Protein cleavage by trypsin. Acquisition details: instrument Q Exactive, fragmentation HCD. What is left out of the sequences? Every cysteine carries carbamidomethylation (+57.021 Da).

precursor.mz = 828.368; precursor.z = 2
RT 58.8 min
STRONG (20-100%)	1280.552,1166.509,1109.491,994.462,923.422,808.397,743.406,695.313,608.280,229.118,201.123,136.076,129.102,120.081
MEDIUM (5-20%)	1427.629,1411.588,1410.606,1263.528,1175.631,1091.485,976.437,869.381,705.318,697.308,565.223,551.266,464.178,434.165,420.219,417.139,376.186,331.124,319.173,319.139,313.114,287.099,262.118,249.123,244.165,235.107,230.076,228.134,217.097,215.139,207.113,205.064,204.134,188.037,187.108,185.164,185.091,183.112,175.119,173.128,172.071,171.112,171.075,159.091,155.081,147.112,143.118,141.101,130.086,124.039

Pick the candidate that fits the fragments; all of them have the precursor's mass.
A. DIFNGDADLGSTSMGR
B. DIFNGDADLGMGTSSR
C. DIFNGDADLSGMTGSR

C. Matched b and y ions by option: 12 for A, 11 for B and 14 for C.

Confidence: 99%
Ion assignments:
  175.119 y(1)
  319.173 y(3)
  420.219 y(4)
  608.280 y(6)
  695.313 y(7)
  808.397 y(8)
  923.422 y(9)
  994.462 y(10)
  1109.491 y(11)
  1166.509 y(12)
  1280.552 y(13)
  1427.629 y(14)
  229.118 b(2)
  376.186 b(3)
  1091.485 y(11)-H2O
  1263.528 y(13)-NH3
  1410.606 y(14)-NH3
  201.123 a(2)
  172.071 int. NG
  262.118 int. FN
  287.099 int. NGD
  319.139 int. FNG
  434.165 int. FNGD
  120.081 immonium F